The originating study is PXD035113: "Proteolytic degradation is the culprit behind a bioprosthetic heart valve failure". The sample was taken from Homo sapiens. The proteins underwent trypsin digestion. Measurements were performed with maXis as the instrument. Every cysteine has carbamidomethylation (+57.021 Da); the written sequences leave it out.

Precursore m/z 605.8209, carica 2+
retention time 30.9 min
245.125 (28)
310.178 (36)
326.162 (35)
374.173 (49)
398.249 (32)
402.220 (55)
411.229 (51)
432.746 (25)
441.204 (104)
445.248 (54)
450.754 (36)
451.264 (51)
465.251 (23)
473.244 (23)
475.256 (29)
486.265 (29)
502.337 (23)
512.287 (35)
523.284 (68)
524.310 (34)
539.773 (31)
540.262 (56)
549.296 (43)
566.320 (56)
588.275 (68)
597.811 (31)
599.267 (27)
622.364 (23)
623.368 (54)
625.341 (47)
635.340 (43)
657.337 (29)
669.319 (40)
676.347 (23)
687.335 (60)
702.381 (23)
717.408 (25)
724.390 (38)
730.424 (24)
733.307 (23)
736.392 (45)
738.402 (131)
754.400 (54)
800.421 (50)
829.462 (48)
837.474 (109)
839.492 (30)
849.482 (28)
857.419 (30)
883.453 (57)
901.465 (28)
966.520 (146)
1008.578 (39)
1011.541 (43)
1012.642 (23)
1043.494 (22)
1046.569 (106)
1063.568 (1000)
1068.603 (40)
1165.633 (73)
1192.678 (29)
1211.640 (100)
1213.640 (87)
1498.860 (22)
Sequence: FPEVDVLTKY (0.99)
Modifications: none; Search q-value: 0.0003; Species: Homo sapiens; Observed mass: 1209.627 Da; Order not fixed by the main ion series: K9-Y10
Peak assignments:
245.125 (28) "b2"
310.178 (36) "y2"
326.162 (35) "?"
374.173 (49) "b3"
398.249 (32) "?"
402.220 (55) "?"
411.229 (51) "y3"
432.746 (25) "?"
441.204 (104) "?"
445.248 (54) "a4"
450.754 (36) "?"
451.264 (51) "?"
465.251 (23) "?"
473.244 (23) "b4"
475.256 (29) "y8-NH3^2+"
486.265 (29) "?"
502.337 (23) "?"
512.287 (35) "?"
523.284 (68) "y9-H2O^2+"
524.310 (34) "y4"
539.773 (31) "?"
540.262 (56) "?"
549.296 (43) "?"
566.320 (56) "?"
588.275 (68) "b5"
597.811 (31) "?"
599.267 (27) "?"
622.364 (23) "?"
623.368 (54) "y5"
625.341 (47) "?"
635.340 (43) "?"
657.337 (29) "?"
669.319 (40) "b6-H2O"
676.347 (23) "?"
687.335 (60) "b6"
702.381 (23) "?"
717.408 (25) "?"
724.390 (38) "?"
730.424 (24) "?"
733.307 (23) "?"
736.392 (45) "?"
738.402 (131) "y6"
754.400 (54) "?"
800.421 (50) "b7"
829.462 (48) "?"
837.474 (109) "y7"
839.492 (30) "?"
849.482 (28) "?"
857.419 (30) "?"
883.453 (57) "b8-H2O"
901.465 (28) "b8"
966.520 (146) "y8"
1008.578 (39) "?"
1011.541 (43) "b9-H2O"
1012.642 (23) "?"
1043.494 (22) "?"
1046.569 (106) "?"
1063.568 (1000) "y9"
1068.603 (40) "?"
1165.633 (73) "?"
1192.678 (29) "?"
1211.640 (100) "?"
1213.640 (87) "?"
1498.860 (22) "?"